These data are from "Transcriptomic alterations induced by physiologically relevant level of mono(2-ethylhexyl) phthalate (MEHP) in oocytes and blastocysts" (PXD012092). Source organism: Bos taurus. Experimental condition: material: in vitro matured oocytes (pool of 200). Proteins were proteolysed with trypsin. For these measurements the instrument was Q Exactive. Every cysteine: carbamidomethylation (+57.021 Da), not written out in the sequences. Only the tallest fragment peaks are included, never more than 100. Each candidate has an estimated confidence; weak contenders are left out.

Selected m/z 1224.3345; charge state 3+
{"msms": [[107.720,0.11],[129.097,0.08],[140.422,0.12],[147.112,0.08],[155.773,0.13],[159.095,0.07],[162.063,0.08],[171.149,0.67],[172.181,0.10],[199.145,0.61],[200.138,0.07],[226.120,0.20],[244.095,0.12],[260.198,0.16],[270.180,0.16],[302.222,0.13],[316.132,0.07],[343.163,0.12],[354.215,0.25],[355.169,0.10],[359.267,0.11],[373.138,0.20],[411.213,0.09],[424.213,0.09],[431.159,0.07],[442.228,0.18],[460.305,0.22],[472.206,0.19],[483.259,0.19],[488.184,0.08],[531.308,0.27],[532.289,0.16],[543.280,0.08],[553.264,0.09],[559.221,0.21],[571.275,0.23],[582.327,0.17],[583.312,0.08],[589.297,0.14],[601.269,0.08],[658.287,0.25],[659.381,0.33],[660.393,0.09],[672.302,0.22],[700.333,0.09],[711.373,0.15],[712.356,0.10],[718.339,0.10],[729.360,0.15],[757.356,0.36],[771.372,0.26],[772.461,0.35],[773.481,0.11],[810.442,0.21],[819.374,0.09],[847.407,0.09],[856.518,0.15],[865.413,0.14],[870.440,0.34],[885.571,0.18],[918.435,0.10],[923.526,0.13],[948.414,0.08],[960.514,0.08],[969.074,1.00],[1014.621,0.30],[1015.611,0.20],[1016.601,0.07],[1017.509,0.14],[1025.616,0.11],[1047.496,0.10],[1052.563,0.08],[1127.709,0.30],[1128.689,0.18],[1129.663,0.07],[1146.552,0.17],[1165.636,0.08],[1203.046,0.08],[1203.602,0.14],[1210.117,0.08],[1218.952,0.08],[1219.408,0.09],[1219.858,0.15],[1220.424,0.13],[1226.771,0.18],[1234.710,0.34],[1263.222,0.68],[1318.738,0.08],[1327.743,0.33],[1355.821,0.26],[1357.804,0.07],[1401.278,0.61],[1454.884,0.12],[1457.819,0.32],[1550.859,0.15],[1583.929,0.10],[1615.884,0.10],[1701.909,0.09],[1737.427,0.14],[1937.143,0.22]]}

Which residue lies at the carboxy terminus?
That is lysine (K).

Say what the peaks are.
147.112  y1 +K
260.198  y2 +I
359.267  y3 +V
1014.621  y9
1127.709  y10 +I
1226.771  y11 +V
1355.821  y12 +E
1454.884  y13 +V
1583.929  y14 +E
856.518  y15^2+ +K
1937.143  y17 +PQ
969.074  y17^2+
1025.616  y18^2+ +I
1234.710  y22^2+
1263.222  y23^2+ +G
1327.743  y24^2+ +E
1401.278  y25^2+ +F
1457.819  y26^2+ +L
1550.859  y27^2+ +W
199.145  b2 +VV
270.180  b3 +A
442.228  b5 +GD
571.275  b6 +E
757.356  b7 +W
870.440  b8 +L
1017.509  b9 +F
1146.552  b10 +E
1318.738  y24-18^2+
553.264  b6-18
171.149  a2
543.280  a6
729.360  a7
226.120  int PQ
244.095  int AGD
316.132  int EW
343.163  int VAGD
354.215  int PQK
373.138  int AGDE
431.159  int DEW
483.259  int PQKE
582.327  int PQKEV
711.373  int PQKEVE

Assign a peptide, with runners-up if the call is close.
VVAGDEWLFEGPGTYIPQKEVEVIEIIQATVIK
ID confidence: secure, 99%